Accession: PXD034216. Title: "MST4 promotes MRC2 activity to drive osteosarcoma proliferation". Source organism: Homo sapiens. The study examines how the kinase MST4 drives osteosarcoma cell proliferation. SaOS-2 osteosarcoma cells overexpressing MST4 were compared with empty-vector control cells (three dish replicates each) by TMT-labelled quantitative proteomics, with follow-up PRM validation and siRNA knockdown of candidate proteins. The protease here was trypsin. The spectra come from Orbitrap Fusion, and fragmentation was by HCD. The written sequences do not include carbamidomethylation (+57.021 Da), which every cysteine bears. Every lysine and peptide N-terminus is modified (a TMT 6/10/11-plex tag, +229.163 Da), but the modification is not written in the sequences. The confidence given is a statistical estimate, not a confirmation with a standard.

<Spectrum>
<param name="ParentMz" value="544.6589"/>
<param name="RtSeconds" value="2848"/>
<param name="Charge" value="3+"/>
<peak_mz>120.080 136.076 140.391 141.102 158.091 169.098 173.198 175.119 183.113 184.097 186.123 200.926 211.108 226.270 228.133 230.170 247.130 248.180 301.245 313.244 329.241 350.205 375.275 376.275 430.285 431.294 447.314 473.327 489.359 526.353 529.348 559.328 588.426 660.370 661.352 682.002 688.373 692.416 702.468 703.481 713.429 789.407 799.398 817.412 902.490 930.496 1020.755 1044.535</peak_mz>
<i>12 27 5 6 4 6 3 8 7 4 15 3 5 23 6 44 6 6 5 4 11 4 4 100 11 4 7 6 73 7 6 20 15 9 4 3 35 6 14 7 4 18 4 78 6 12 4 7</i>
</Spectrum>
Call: VTEEEINVLK - secure
Molecular formula: C67[13C]8H128N14[15N]2O23
Mass error: +0.1 ppm
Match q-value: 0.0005
Protein match: Ankycorbin (RAI14, Q9P0K7)
Taxon: Homo sapiens
Residues whose order the peaks leave open: none
Peak labels:
* 376.275 = y1+
* 489.359 = y2+
* 588.426 = y3+
* 702.468 = y4+
* 329.241 = b1+
* 430.285 = b2+
* 559.328 = b3+
* 688.373 = b4+
* 817.412 = b5+
* 930.496 = b6+
* 1044.535 = b7+
* 799.398 = b5-H2O+
* 301.245 = a1+
* 660.370 = a4+
* 228.133 = internal-IN
* 230.170 = cleaved tag